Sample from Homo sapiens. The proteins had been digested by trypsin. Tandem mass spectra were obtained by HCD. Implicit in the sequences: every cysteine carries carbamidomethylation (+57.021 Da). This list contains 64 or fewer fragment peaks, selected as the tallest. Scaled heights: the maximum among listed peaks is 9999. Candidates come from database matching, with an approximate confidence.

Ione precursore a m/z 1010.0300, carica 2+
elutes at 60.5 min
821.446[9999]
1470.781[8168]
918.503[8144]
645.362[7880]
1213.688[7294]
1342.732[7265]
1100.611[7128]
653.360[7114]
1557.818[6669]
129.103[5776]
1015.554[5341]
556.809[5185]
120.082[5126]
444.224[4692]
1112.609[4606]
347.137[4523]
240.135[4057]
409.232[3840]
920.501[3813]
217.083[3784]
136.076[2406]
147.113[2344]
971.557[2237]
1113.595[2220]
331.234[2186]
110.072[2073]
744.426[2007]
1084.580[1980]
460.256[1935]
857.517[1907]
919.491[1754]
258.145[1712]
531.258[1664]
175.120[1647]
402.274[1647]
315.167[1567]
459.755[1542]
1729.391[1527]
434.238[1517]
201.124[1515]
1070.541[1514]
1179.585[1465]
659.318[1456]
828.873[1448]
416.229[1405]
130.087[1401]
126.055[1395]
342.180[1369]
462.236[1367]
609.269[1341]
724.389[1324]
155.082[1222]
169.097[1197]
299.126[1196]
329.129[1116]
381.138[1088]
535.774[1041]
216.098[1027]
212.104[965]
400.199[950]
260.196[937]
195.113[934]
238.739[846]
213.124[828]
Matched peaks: y1 (147.11) | y2 (260.20) | y3 (331.23) | y4 (402.27) | y6 (645.36) | y7 (744.43) | y8 (857.52) | y9 (971.56) | y10 (1100.61) | y11 (1213.69) | y12 (1342.73) | y14 (1470.78) | y15 (1557.82) | b3 (258.15) | b4 (315.17) | b5 (462.24) | y1-H2O (129.10) | y1-NH3 (130.09) | b3-H2O (240.14) | b5-H2O (444.22) | b6-H2O (531.26) | b8-H2O (659.32) | TV internal (201.12) | SGA internal (216.10) | imm(F) (120.08)
Leading candidate: GTVGFSGAELENLVNQ[+0.9840]AALK
Chance of being right: 0.50
Runners-up: GTVGFSGAELENLVN[+0.9840]QAALK, 0.50
Protein: ATP-dependent zinc metalloprotease YME1L1 (YME1L1, Q96TA2)
Location: 537-556